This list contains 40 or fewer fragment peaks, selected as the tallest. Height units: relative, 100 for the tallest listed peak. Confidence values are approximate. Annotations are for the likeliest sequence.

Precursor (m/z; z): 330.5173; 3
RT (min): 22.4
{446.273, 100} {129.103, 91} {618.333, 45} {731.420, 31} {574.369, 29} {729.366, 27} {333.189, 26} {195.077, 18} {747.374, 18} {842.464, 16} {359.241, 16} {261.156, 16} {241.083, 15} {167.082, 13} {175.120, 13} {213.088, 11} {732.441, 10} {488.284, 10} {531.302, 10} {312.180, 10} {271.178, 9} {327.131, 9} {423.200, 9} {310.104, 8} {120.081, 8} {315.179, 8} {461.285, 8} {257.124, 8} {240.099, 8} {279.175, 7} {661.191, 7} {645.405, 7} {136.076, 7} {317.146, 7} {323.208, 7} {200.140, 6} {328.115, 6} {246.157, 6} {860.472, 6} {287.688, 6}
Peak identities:
359.241 y3
446.273 y4
574.369 y5
287.688 y5++
645.405 y6
323.208 y6++
732.441 y7
271.178 y2-NH3
279.175 y5-NH3++
240.099 b2-H2O
241.083 b2-NH3
327.131 b3-H2O
328.115 b3-NH3
317.146 a3
315.179 SAR internal
Peptide candidates:
1) QESAKSARL, probability 99%
Mods: none
Calculated monoisotopic mass: 988.5302 Da
Mass error: -0.1 ppm
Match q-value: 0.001
Source protein: Staphylococcal nuclease domain-containing protein 1 (SND1, Q7KZF4)
Organism: Homo sapiens

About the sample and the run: Species of origin: Homo sapiens. Sample conditions: material: lung tumor tissue; clinical group: non-small cell lung carcinoma; extract: MHC class I immunoprecipitation (W6/32), eluted peptides. No protease was used to prepare these peptides. Mass spectrometer: orbitrap.